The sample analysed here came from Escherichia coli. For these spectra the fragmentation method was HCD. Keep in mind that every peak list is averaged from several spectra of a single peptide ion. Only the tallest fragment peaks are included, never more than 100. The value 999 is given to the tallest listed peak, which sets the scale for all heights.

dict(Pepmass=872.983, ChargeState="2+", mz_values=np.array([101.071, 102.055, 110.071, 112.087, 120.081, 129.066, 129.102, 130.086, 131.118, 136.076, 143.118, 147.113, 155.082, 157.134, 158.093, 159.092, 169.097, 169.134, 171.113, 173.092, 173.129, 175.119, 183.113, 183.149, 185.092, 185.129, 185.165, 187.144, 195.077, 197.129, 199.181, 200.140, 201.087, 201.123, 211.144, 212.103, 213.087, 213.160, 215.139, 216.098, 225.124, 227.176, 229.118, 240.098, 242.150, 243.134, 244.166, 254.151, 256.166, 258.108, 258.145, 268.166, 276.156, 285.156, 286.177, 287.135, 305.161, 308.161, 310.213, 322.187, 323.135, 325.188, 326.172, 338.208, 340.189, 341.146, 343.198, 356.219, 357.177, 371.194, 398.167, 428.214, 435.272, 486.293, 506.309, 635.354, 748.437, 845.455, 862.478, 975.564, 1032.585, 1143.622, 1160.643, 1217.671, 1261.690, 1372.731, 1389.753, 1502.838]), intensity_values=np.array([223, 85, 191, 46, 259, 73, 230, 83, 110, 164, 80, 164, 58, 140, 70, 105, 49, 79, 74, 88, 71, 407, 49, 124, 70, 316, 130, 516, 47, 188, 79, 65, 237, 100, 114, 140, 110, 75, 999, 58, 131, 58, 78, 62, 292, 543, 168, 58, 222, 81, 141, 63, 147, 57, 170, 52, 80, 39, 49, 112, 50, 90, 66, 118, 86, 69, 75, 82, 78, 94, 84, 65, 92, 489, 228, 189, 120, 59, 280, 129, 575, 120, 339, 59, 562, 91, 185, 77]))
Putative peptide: EILQTQGLNIEALFR
Reliability: 99%
Calculated monoisotopic mass: 1743.9519 Da; Bonds covered: 13 of 14; Source protein: RNA polymerase sigma factor RpoS (rpoS, P13445); Residues: 315-329; Order taken from the database: E1-I2
Annotated peaks: y1 175.119, y2 322.187, y3 435.272, y4 506.309, y5 635.354, y6 748.437, y7 862.478, y8 975.564, y9 1032.585, y10 1160.643, y11 1261.690, y12 1389.753, y13 1502.838, b2 243.134, b3 356.219, y1-NH3 158.093, y2-NH3 305.161, y7-NH3 845.455, y10-NH3 1143.622, y12-NH3 1372.731, b2-H2O 225.124, b3-H2O 338.208, a1 102.055, a2 215.139, int GL-CO 143.118, int AL-CO 157.134, int GL 171.113, int EA-CO 173.092, int AL 185.129, int IL-CO 199.181, int EA 201.087, int IL 227.176, int LQ 242.150, int GLN 285.156, int TQG 287.135, int LQT-H2O 325.188, int LQT 343.198, int NIE 357.177, int NIEA 428.214, imm(Q) 101.071, imm(R-NH3) 112.087, imm(F) 120.081